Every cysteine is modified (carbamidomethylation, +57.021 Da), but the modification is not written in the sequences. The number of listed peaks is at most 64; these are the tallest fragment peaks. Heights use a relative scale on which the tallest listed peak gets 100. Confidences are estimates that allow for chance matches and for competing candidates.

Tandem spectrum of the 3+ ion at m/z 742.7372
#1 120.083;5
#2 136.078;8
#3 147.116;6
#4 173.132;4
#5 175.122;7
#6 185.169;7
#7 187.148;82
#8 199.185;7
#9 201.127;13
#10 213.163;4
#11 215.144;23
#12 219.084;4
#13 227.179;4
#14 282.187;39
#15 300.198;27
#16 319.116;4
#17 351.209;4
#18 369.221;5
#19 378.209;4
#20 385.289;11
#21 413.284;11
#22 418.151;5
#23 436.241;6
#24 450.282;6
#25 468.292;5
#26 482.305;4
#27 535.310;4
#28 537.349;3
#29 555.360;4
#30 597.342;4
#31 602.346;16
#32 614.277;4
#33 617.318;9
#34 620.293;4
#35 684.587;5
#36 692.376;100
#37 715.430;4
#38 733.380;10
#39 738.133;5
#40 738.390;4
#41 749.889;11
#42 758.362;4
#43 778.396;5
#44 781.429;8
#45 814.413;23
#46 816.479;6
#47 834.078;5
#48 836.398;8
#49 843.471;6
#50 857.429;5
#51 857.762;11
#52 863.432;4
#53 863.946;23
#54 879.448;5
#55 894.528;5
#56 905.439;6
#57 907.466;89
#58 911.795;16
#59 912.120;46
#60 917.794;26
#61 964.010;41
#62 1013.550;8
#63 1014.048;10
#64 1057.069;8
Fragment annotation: 692.376 (y13++), 749.889 (y14++), 814.413 (y15++), 863.946 (y16++), 907.466 (y17++), 964.010 (y18++), 1013.550 (y19++), 1057.069 (y20++), 300.198 (b3+), 413.284 (b4+), 482.305 (b5-H2O+), 738.390 (b14-H2O++), 173.132 (a2+), 1014.048 (y19++ isotope)
Possible identities:
  LSVISVEDPPQRTAGVKVETT, 0.90
Modified residues: none; Elemental formula: C96H164N26O34; Monoisotopic mass: 2225.1903 Da; Matched intensity: 42%; Backbone bonds with an ion: 8 of 20; From protein: Electron transfer flavoprotein subunit beta (ETFB, P38117); Location: 222-242; Neutral mass: 2225.190 Da

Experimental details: The material is from Homo sapiens. The experiment used HCD for fragmentation.